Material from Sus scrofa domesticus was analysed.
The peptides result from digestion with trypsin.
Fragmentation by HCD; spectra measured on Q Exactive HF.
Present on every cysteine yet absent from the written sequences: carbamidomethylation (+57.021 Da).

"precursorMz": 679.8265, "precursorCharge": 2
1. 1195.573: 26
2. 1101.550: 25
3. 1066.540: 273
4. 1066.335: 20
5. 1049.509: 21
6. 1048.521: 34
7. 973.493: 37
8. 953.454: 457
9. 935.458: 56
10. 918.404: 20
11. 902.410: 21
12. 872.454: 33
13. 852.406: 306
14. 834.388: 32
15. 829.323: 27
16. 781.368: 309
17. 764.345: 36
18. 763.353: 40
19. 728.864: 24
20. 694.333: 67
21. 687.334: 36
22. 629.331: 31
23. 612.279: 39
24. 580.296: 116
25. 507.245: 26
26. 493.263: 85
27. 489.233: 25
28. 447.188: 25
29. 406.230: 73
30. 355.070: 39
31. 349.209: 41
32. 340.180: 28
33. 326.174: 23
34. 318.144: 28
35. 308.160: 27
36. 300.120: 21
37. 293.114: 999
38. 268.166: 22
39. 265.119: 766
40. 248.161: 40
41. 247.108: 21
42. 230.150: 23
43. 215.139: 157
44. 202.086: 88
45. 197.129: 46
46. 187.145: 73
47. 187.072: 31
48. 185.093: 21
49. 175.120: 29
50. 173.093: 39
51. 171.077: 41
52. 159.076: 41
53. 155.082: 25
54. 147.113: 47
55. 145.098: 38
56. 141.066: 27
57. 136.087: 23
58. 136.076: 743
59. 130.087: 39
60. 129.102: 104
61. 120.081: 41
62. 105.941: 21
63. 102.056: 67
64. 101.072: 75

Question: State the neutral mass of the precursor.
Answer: First m/z − 1.00728, then × 2: 1357.638 Da.

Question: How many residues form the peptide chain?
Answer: It contains 13 residues.

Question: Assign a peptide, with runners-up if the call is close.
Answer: YEITASNSSGTTK
Confidence: very high, 99%
Could also be: nothing close

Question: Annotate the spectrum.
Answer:
147.113 y1
248.161 y2
349.209 y3
406.230 y4
493.263 y5
580.296 y6
694.333 y7
781.368 y8
852.406 y9
953.454 y10
1066.540 y11
1195.573 y12
293.114 b2
507.245 b4
129.102 y1-H2O
130.087 y1-NH3
230.150 y2-H2O
763.353 y8-H2O
764.345 y8-NH3
834.388 y9-H2O
1048.521 y11-H2O
1049.509 y11-NH3
489.233 b4-H2O
265.119 a2
141.066 internal-AS-H2O
145.098 internal-TA-CO
155.082 internal-TA-H2O
159.076 internal-AS
173.093 internal-TA
187.145 internal-IT-CO
197.129 internal-IT-H2O
215.139 internal-IT
102.056 imm E
136.076 imm Y

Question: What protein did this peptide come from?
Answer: Titin (A0A480SN35), residues 21322 to 21334; it is shared, with other genes numbering 18.

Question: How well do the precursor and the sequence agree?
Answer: Using the theoretical m/z of 679.8253, one obtains an error of +1.7 ppm.

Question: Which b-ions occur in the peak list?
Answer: b2 and b4.

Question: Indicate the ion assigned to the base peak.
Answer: The ion b2 accounts for m/z 293.114: the first 2 residues (YE), charge 1+.